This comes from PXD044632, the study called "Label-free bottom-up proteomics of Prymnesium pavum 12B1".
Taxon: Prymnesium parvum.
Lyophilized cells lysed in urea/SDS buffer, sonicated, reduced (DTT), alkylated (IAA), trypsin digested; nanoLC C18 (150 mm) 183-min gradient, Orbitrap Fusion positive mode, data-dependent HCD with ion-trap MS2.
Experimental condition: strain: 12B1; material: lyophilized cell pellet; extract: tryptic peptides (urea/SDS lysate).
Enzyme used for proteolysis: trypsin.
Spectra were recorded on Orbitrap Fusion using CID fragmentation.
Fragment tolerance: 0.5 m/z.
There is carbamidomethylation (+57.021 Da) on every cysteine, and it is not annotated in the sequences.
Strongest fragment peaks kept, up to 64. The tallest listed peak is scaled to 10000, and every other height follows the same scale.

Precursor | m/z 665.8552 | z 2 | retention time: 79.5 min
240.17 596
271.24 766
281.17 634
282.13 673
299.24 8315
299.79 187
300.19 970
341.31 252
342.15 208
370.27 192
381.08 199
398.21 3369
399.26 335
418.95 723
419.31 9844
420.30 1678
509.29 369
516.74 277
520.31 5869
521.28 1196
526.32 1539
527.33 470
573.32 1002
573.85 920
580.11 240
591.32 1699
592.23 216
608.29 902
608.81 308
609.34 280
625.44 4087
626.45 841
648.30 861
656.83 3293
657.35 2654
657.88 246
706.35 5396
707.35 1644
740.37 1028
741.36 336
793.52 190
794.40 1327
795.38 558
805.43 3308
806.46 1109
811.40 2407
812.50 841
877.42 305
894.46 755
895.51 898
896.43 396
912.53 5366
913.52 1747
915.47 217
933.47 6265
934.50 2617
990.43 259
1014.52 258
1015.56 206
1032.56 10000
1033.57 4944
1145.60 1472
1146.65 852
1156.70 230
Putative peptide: NAIVQVDATPFR
Probability correct: 0.99
PTMs: none
Formula: C59H95N17O18
Calculated mass: 1329.7041 Da
Precursor error: -6.2 ppm
Cleavages seen: 10 of 11
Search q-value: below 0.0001
From protein: 40S ribosomal protein S8 (AB1Y20_020373, A0AB34JWR5)
Position in protein: 99-110
Order not shown by the fragments: P10-F11
Explained peaks:
y3	419.31
y4	520.31
y5	591.32
y6	706.35
y7	805.43
y8	933.47
y9	1032.56
y9 2+	516.74
y10	1145.60
y11 2+	608.81
b3	299.24
b4	398.21
b5	526.32
b6	625.44
b7	740.37
b8	811.40
b9	912.53
b11	1156.70
y8-H2O	915.47
y9-H2O	1014.52
b3-H2O	281.17
b3-NH3	282.13
b5-NH3	509.29
b6-NH3	608.29
b8-H2O	793.52
b8-NH3	794.40
b9-H2O	894.46
b9-NH3	895.51
a3	271.24
a4	370.27
y5-H2O or y10 2+	573.32
p-H2O 2+	656.83
b4 iso1	399.26
y3 iso1	420.30
y4 iso1	521.28
b5 iso1	527.33
y5 iso1	592.23
b6 iso1	626.45
y6 iso1	707.35
b7 iso1	741.36
b8-NH3 iso1	795.38
y7 iso1	806.46
b8 iso1	812.50
b9-NH3 iso1	896.43
b9 iso1	913.52
y8 iso1	934.50
y9 iso1	1033.57
y10 iso1	1146.65